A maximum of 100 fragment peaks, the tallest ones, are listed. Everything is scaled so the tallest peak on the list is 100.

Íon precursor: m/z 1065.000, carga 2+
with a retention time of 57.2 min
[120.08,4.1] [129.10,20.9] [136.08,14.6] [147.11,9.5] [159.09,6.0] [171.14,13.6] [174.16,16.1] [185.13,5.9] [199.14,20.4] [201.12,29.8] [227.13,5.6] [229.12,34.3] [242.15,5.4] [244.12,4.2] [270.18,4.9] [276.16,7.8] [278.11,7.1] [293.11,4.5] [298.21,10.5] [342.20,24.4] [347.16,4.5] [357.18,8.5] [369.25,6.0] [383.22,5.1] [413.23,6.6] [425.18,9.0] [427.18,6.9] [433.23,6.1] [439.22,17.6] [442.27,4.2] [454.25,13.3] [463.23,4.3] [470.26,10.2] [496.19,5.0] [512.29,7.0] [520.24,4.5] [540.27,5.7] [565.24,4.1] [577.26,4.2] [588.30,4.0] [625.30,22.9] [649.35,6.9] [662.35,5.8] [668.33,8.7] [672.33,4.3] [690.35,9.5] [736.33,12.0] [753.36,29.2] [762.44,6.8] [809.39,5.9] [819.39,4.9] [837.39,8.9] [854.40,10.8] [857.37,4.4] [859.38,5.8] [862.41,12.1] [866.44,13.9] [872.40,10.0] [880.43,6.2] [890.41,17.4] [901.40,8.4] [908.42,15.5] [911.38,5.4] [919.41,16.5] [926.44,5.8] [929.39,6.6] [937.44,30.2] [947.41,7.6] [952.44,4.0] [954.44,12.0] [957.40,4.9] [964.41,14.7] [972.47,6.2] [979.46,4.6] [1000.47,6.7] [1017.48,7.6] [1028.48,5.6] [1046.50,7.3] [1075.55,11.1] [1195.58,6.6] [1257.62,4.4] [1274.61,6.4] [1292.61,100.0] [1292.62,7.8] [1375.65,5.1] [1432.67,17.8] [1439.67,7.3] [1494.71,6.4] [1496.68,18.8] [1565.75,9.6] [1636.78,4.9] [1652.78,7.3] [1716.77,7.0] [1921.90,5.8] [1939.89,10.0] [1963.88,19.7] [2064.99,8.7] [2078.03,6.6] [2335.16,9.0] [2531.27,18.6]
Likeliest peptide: DILAGYGM(+15.99)PEEAIQWYEK
Match probability: 99%
Next best: none found
Modifications: oxidation on M8
Explained intensity: 45%
Explained peaks: y1-H2O+ at 129.10; Imm-Y at 136.08; Imm-W at 159.09; a2+ at 201.12; b2+ at 229.12; internal LAG at 242.15; y2+ at 276.16; internal GYG at 278.11; internal ILA at 298.21; b3+ at 342.20; internal PEEA at 427.18; y3+ at 439.22; a5+ at 442.27; b5+ at 470.26; internal PEEAI at 540.27; y4+ at 625.30; a7+ at 662.35; internal PEEAIQ at 668.33; b7-H2O+ at 672.33; b7+ at 690.35; y5-NH3+ at 736.33; y5+ at 753.36; a8+ at 809.39; b8+ at 837.39; y6+ at 866.44; y10-H2O+ at 1274.61; y10+ at 1292.61; y11-CH4SO+ at 1375.65; y12-CH4SO+ at 1432.67; y12+ at 1496.68; y14+ at 1716.77

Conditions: The protease used was trypsin.